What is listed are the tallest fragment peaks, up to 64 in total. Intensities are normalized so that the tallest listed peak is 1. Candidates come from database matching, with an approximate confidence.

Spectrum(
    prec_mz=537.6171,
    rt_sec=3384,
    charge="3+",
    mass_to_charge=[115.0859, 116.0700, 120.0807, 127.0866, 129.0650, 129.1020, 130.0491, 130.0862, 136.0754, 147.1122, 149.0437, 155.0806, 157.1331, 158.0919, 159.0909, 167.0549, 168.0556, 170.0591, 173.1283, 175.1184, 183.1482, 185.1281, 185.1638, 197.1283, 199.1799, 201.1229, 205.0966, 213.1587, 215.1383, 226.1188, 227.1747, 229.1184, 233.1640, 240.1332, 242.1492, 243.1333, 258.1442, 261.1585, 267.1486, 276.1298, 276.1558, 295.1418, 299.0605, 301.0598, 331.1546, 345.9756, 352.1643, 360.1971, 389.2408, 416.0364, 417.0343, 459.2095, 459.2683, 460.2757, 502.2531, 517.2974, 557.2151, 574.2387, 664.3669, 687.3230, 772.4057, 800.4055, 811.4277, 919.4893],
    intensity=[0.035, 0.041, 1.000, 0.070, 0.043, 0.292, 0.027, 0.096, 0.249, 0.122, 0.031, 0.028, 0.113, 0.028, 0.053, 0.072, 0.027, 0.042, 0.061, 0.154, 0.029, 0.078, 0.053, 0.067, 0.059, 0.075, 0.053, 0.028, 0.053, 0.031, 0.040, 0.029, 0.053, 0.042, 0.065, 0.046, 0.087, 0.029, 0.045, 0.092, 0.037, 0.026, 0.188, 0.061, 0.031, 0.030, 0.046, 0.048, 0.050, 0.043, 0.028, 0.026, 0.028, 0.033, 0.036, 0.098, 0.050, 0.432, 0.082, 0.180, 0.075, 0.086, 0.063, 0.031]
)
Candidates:
* R[+14.0157]C[+57.0215]QDLLFFGALEK (80%)
* RC[+57.0215]QD[+14.0157]LLFFGALEK (5%)
Same sequence; the site is what is uncertain.
Annotation, assuming the first: imm F (120.0807), int(GA) (129.0650), y1-H2O (129.1020), y1-NH3 (130.0862), y1 (147.1122), int(AL-CO) (157.1331), int(AL) (185.1281), int(LL-CO) (199.1799), int(DL-CO) (201.1229), int(FG) (205.0966), int(LE-CO) (215.1383), int(LL) (227.1747), int(DL) (229.1184), int(LF-CO) (233.1640), int(GAL) (242.1492), int(LE) (243.1333), y2-H2O (258.1442), int(LF) (261.1585), int(FF-CO) (267.1486), y2 (276.1558), int(FF) (295.1418), b2 (331.1546), int(FFG) (352.1643), y3 (389.2408), b3 (459.2095), y4 (460.2757), y5 (517.2974), b4-NH3 (557.2151), b4 (574.2387), y6 (664.3669), b5 (687.3230), b6 (800.4055), y7 (811.4277)

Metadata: Peptides were generated by digestion with trypsin. The spectra were recorded with HCD fragmentation.